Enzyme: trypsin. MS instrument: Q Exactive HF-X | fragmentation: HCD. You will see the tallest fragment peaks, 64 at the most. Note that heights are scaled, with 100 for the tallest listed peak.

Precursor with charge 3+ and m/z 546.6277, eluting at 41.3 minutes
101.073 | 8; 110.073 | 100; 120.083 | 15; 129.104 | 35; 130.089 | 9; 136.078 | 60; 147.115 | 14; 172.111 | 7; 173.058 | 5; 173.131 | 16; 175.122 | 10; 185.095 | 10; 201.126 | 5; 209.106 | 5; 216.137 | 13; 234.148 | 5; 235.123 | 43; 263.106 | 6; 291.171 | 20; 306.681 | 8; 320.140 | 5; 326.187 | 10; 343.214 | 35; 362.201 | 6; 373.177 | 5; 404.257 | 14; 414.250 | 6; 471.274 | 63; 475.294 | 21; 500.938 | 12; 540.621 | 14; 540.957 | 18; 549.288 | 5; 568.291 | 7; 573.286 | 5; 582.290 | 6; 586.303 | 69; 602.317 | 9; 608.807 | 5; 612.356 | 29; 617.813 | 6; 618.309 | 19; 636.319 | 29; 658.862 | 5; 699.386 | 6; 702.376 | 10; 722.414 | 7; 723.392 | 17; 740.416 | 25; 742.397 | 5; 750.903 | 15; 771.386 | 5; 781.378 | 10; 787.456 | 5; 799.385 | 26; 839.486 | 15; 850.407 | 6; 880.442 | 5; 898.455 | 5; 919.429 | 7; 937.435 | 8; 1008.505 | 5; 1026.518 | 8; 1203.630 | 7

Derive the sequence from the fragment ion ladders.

A neutral mass of 1636.861 Da follows from the precursor at m/z 546.6277 with charge 3+.

y ladder as read from the C-terminus, with water plus a proton (19.018) as the base:
y1 147.115: +128.097 = K
y2 234.148: +87.033 = S
y3 291.171: +57.023 = G
y4 404.257: +113.086 = L/I
y5 475.294: +71.037 = A
y6 612.356: +137.062 = H
y7 740.416: +128.060 = Q
y8 839.486: +99.070 = V
y 1203.630: +364.144 = a stretch that the mass alone does not identify
Remaining mass between the last y ion and MH+: 434.24 = a stretch that the mass alone does not identify

Starting from a proton (1.007), the b series reads from the N-terminus:
b2 235.123: +234.116 = tentatively A + Y, or F + S, or H + P, order unknown
b 636.319: +401.196 = a stretch that the mass alone does not identify
b 799.385: +163.066 = Y
b 898.455: +99.070 = V
b 1026.518: +128.063 = Q

Across the two ladders, b 235.123 to the complement of y 1203.630: 200.12 = tentatively L/I + S, or T + V, order unknown
Across the two ladders, b 636.319 to the complement of y 1203.630: 201.07 = tentatively N + S, order unknown

From these steps alone: <gap 234.116><gap 200.12><gap 201.07>YVQHALGSK. L is written for L/I.

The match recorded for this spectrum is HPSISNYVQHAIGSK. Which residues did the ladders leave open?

- HP: calculated 234.112, observed 234.116
- SI: calculated 200.116, observed 200.12
- SN: calculated 201.075, observed 201.07
Its calculated mass is 1636.832 Da, and the precursor gives 1636.861.

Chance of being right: 99%
Fragment matches:
* 101.073 = immonium Q
* 110.073 = immonium H
* 129.104 = y1-H2O
* 130.089 = y1-NH3
* 136.078 = immonium Y
* 147.115 = y1
* 173.131 = SI-CO internal
* 185.095 = PS internal
* 201.126 = SI internal
* 209.106 = HA internal
* 216.137 = y2-H2O
* 234.148 = y2
* 235.123 = b2
* 291.171 = y3
* 306.681 = y6++
* 362.201 = y7-NH3++
* 404.257 = y4
* 475.294 = y5
* 500.938 = y14+++
* 540.621 = precursor-H2O+++
* 540.957 = precursor-H2O+++ isotope
* 573.286 = b10-H2O++
* 582.290 = b10++
* 602.317 = y11++
* 608.807 = b11-H2O++
* 612.356 = y6
* 617.813 = b11++
* 618.309 = b6-H2O
* 636.319 = b6
* 658.862 = y12++
* 702.376 = y13++
* 723.392 = y7-NH3
* 740.416 = y7
* 742.397 = y14-NH3++
* 750.903 = y14++
* 771.386 = a7
* 781.378 = b7-H2O
* 799.385 = b7
* 839.486 = y8
* 880.442 = b8-H2O
* 898.455 = b8
* 1008.505 = b9-H2O
* 1026.518 = b9
* 1203.630 = y11
Likely interfering peptide: SKTGVDFDSLDGAPAR, charge 3, m/z 545.94; its peaks: y1 175.122, y3 343.214, y4 414.250, y5 471.274, y6 586.303, y7 699.386, b8 850.407, b9 937.435